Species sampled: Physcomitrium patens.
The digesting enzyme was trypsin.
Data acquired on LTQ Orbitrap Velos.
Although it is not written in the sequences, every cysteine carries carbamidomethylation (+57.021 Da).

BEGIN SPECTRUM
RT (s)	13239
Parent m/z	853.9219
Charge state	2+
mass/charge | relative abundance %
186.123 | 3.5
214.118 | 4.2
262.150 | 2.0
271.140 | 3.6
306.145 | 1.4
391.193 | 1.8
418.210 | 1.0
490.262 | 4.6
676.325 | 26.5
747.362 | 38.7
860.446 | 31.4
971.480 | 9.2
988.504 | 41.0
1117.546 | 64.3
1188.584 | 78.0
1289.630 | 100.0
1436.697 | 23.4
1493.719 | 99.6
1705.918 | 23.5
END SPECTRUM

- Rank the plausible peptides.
  NVGFTAEQLAGEVESR
Certainty: very strong, 99%
Other possibilities: none

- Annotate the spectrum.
  262.15 [y2], 391.19 [y3], 490.26 [y4], 676.33 [y6], 747.36 [y7], 860.45 [y8], 988.50 [y9], 1117.55 [y10], 1188.58 [y11], 1289.63 [y12], 1436.70 [y13], 1493.72 [y14], 214.12 [b2], 271.14 [b3], 418.21 [b4], 971.48 [y9-NH3], 186.12 [a2], 306.15 [GFT internal]

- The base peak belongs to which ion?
  The ion y12 accounts for m/z 1289.630: the last 12 residues (TAEQLAGEVESR), charge 1+.

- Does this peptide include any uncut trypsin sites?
  No, none.